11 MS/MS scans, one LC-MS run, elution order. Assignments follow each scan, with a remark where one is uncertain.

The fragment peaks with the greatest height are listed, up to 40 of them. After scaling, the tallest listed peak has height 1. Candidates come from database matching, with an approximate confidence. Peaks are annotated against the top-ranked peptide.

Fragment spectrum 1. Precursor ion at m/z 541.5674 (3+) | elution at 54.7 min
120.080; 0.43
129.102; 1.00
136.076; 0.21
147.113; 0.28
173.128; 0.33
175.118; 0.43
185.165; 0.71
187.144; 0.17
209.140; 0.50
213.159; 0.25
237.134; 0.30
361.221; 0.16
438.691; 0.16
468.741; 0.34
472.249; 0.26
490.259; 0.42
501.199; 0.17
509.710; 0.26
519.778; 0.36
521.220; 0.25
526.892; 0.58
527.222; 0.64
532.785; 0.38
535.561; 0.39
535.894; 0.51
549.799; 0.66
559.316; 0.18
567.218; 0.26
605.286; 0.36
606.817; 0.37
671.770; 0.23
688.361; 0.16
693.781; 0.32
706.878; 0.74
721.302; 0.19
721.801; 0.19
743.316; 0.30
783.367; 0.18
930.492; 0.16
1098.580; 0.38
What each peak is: 175.118 y1+; 361.221 y3+; 490.259 y4+; 605.286 y5+; 693.781 y11++; 743.316 y12++; 237.134 b2+; 509.710 b8++; 567.218 b9++; 472.249 y4-H2O+; 209.140 a2+; 535.561 p-H2O+++; 535.894 p-NH3+++
Candidates, best first:
  HVTVNWQDDEVSR and a calcium ion in place of two protons (+37.947 Da), position not fixed by the fragments - 0.90

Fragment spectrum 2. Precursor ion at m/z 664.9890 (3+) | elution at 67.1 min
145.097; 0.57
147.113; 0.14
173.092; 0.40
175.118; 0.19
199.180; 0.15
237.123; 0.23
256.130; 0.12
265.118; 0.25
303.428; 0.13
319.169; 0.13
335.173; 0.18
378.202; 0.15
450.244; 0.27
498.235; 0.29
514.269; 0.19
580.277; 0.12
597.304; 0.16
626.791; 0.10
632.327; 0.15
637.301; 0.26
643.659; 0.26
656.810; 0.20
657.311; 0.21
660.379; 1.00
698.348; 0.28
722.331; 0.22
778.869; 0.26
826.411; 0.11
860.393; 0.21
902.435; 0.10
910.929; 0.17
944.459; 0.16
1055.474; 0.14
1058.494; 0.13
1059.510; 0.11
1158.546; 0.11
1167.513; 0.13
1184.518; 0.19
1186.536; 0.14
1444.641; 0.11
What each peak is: 147.113 y1+; 335.173 y3+; 498.235 y4+; 597.304 y5+; 698.348 y6+; 826.411 y7+; 1055.474 y9+; 1184.518 y10+; 656.810 y11++; 722.331 y12++; 778.869 y13++; 860.393 y14++; 910.929 y15++; 173.092 b2+; 1167.513 b10+; 580.277 y5-NH3+; 256.130 b3-H2O+; 145.097 a2+; 237.123 int(TY-CO); 265.118 int(TY); 378.202 int(TYL); 657.311 y11++ M+1
Candidates, best first:
  TATYLMKEDNQTVYGMK - 0.90
Modified residues: none; Precursor mass error: +6.0 ppm; Bond coverage: 13 of 16

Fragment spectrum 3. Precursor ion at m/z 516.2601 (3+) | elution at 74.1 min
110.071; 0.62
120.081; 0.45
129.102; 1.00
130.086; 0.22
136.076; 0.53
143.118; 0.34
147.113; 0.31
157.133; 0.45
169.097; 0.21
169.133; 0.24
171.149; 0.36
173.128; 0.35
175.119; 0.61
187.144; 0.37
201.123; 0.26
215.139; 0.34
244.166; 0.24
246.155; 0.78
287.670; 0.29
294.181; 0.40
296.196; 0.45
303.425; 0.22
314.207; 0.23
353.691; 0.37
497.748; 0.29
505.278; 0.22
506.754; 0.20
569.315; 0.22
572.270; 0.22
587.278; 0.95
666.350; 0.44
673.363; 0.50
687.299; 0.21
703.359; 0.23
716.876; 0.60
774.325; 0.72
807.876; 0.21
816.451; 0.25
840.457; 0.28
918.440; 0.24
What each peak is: 147.113 y1+; 294.181 y2+; 572.270 y4+; 687.299 y5+; 774.325 y6+; 505.278 b5+; 673.363 b7+; 129.102 y1-H2O+; 130.086 y1-NH3+; 169.097 b2-NH3+; 120.081 imm. F; 136.076 imm. Y
Candidates, best first:
  GKYGVPAVSDYDFK picked at isotope +1 - 0.99
Modified residues: none; Bond coverage: 7 of 13

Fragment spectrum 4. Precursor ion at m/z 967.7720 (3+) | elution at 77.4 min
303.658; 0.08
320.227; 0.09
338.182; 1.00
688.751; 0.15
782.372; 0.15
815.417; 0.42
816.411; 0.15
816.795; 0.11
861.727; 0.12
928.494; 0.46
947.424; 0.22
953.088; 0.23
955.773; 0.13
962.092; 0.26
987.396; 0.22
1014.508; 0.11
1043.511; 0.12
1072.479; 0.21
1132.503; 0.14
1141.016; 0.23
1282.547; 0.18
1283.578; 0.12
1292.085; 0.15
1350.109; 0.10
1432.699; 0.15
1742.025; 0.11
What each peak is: 338.182 y2+; 815.417 y6+; 928.494 y7+; 1043.511 y8+; 947.424 y15++; 1072.479 y17++; 1141.016 y18++; 688.751 b12++; 816.795 b14++; 987.396 b17++; 1282.547 b22++; 1132.503 y18-NH3++; 962.092 p-NH3+++
Candidates, best first:
  GMMTTVHSYTNDQQILDLPHKDYR + a calcium ion in place of two protons (+37.947 Da) (site open) - 0.40

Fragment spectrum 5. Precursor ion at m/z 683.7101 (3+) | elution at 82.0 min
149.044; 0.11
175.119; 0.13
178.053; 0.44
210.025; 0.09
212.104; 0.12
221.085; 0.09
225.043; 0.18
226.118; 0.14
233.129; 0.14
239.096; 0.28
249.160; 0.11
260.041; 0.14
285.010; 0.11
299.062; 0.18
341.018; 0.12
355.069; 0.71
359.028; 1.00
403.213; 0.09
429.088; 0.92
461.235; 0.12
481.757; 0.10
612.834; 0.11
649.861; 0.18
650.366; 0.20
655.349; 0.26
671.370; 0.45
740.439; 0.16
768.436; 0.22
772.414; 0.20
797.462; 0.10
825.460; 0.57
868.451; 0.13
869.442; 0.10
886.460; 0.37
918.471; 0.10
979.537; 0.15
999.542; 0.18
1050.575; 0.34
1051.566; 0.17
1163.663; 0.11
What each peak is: 461.235 y4+; 671.370 y6+; 772.414 y7+; 886.460 y8+; 999.542 y9+; 612.834 y12++; 655.349 b6+; 768.436 b7+; 825.460 b8+; 979.537 b10+; 1050.575 b11+; 1163.663 b12+; 868.451 y8-H2O+; 869.442 y8-NH3+; 481.757 b10-NH3++; 740.439 a7+; 797.462 a8+; 212.104 int(GPG); 226.118 int(PGA)
Candidates, best first:
  GIRVNN(deam)IGPGAINTPINAEK - 0.50
  GIRVN(deam)NIGPGAINTPINAEK - 0.35

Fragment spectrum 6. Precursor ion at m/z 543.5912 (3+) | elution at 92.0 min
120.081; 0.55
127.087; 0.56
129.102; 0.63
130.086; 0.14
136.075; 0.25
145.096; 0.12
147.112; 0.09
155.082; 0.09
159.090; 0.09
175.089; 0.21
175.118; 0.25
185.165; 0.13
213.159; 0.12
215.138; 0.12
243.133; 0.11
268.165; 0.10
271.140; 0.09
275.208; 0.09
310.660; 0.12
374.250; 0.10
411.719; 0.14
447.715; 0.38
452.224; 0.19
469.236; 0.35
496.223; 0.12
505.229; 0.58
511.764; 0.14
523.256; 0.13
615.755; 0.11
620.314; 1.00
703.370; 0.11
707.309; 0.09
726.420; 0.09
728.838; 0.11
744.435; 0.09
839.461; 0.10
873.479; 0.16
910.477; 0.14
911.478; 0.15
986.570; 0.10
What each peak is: 175.118 y1+; 452.224 y4+; 523.256 y5+; 620.314 y6+; 310.660 y6++; 615.755 y12++; 728.838 y14++; 155.082 b2-H2O+; 268.165 b3-H2O+; 145.096 a2+; 136.075 imm. Y
Candidates, best first:
  ATILTAVADDPAGYGR with a calcium ion in place of two protons (+37.947 Da); the site is not settled - 0.40

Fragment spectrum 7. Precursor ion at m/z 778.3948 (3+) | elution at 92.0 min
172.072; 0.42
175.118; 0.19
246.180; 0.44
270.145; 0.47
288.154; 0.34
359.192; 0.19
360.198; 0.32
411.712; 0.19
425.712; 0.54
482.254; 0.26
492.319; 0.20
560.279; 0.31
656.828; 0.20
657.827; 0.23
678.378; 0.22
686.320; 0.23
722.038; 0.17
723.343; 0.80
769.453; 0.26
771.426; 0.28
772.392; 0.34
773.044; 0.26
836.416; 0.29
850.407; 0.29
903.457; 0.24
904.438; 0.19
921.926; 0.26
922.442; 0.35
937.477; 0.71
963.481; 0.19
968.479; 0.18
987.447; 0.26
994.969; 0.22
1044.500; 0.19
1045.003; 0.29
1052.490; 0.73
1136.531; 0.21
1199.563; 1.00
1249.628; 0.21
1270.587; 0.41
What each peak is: no assignments
Candidates, best first: unidentified

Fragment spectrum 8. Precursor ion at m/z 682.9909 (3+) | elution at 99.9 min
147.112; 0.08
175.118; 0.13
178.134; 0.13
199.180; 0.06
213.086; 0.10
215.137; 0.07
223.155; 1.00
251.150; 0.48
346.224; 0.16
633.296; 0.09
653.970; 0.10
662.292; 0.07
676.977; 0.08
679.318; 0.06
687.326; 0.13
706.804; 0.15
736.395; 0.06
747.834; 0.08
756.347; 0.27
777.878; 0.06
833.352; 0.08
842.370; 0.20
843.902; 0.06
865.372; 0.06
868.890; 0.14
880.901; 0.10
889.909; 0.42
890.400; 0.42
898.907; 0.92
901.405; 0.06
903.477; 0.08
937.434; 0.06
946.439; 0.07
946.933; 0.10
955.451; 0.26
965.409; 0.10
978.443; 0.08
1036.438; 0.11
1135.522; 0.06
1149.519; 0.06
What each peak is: 175.118 y1+; 679.318 y5+; 865.372 y7+; 706.804 y12++; 756.347 y13++; 842.370 y15++; 898.907 y16++; 955.451 y17++; 251.150 b2+; 662.292 y5-NH3+; 747.834 y13-NH3++; 833.352 y15-H2O++; 889.909 y16-H2O++; 890.400 y16-NH3++; 946.439 y17-H2O++; 946.933 y17-NH3++; 346.224 b3-H2O+; 223.155 a2+; 676.977 p-H2O+++
Candidates, best first:
  HILGDVPVAELGENEFNR with a calcium ion in place of two protons (+37.947 Da) (unlocalised) - 0.40

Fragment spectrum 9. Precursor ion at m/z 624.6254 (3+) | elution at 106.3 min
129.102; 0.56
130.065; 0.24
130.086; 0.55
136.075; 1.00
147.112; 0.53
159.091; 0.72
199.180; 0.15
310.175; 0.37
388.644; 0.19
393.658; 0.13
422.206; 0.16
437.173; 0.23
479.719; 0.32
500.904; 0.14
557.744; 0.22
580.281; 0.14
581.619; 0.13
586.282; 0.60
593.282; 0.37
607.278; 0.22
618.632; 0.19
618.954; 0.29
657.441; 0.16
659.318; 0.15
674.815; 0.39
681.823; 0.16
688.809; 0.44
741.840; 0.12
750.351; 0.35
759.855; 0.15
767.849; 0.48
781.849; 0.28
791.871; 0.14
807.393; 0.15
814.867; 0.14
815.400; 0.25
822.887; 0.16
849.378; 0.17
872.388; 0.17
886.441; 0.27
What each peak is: 147.112 y1+; 310.175 y2+; 659.318 y4+; 815.400 y6+; 886.441 y7+; 681.823 y11++; 750.351 y12++; 586.282 y15+++; 388.644 b7++; 437.173 b8++; 557.744 b11++; 607.278 b12++; 688.809 b13++; 781.849 b14++; 129.102 y1-H2O+; 130.086 y1-NH3+; 741.840 y12-NH3++; 618.954 p-NH3+++; 136.075 imm. Y; 159.091 imm. W
Candidates, best first:
  DGSLHVEPIAGVYWYK with a calcium ion in place of two protons (+37.947 Da) (unlocalised) - 0.90

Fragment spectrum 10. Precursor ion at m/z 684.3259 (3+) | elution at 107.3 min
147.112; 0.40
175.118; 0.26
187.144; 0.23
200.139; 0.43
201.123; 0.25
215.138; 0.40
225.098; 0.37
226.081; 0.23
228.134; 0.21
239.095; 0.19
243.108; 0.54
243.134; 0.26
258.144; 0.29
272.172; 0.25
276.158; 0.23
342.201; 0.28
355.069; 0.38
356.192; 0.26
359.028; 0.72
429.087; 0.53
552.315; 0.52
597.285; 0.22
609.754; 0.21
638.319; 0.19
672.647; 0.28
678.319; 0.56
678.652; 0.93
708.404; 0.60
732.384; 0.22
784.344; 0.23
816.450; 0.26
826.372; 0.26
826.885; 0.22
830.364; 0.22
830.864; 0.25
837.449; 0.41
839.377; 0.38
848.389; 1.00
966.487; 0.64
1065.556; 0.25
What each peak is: 147.112 y1+; 276.158 y2+; 816.450 y8+; 848.389 y16++; 243.108 b2+; 356.192 b3+; 258.144 y2-H2O+; 839.377 y16-H2O++; 225.098 b2-H2O+; 226.081 b2-NH3+; 678.319 p-H2O+++; 678.652 p-NH3+++; 228.134 int(AGV)
Candidates, best first:
  QNLPTIDQTADEALAGVEK and a calcium ion in place of two protons (+37.947 Da), position not fixed by the fragments - 0.40

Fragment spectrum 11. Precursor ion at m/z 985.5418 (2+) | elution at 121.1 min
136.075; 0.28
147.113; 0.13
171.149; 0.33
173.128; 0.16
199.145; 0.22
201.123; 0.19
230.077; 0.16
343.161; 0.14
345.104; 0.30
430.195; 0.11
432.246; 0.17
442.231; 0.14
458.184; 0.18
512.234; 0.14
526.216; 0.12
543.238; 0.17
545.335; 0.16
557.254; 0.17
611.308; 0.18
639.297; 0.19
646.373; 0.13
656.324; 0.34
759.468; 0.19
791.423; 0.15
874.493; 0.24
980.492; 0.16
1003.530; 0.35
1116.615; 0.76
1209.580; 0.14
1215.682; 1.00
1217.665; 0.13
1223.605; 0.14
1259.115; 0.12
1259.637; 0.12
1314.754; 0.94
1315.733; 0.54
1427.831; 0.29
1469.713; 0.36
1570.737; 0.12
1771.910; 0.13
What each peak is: 147.113 y1+; 432.246 y4+; 545.335 y5+; 646.373 y6+; 759.468 y7+; 874.493 y8+; 1003.530 y9+; 1116.615 y10+; 1215.682 y11+; 1314.754 y12+; 1427.831 y13+; 1771.910 y16+; 199.145 b2+; 543.238 b5+; 656.324 b6+; 526.216 b5-NH3+; 639.297 b6-NH3+; 171.149 a2+; 230.077 int(N(deam)N); 343.161 int(N(deam)NI); 345.104 int(DN(deam)N); 442.231 int(N(deam)NIV)
Candidates, best first:
  VVDN(deam)NIVVLEDLTLDAVK - 0.75
  VVDNN(deam)IVVLEDLTLDAVK - 0.20

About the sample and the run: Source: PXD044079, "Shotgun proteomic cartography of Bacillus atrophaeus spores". This one is from Bacillus atrophaeus ATCC 9372. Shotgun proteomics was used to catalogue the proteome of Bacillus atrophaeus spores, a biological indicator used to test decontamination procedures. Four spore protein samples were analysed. Sample details: strain: ATCC 9372; material: spores; extract: SDS-PAGE single band, trypsin digest. Protease used: trypsin. Source instrument: Q Exactive HF.